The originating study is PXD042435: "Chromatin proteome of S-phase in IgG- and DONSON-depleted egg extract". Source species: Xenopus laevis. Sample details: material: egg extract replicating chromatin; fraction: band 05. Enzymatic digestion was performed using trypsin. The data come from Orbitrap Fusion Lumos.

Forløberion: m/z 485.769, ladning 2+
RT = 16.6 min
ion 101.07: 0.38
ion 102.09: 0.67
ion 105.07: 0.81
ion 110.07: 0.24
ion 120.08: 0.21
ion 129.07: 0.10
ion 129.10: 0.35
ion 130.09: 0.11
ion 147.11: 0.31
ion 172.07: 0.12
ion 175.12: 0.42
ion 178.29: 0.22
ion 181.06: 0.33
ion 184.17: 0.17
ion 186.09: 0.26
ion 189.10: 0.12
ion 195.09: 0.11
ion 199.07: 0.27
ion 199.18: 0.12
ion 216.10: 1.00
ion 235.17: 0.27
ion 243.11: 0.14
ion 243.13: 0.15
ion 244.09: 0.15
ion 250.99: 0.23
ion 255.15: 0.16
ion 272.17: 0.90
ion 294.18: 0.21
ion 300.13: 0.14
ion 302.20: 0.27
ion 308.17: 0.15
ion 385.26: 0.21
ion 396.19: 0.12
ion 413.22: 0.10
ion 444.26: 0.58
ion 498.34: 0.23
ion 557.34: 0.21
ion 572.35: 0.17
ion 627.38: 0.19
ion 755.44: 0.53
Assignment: SQQELIPR - high, 99%
Modified residues: none
Chemical formula: C41H71N13O14
Monoisotopic mass: 969.5243 Da
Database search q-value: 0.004
Neutral mass: 969.523 Da
Identified fragments: Q immonium = 101.07; y1 = 175.12; b2-NH3 = 199.07; b2 = 216.10; y2-NH3 = 255.15; y2 = 272.17; y3 = 385.26; y4 = 498.34; y5 = 627.38; y6 = 755.44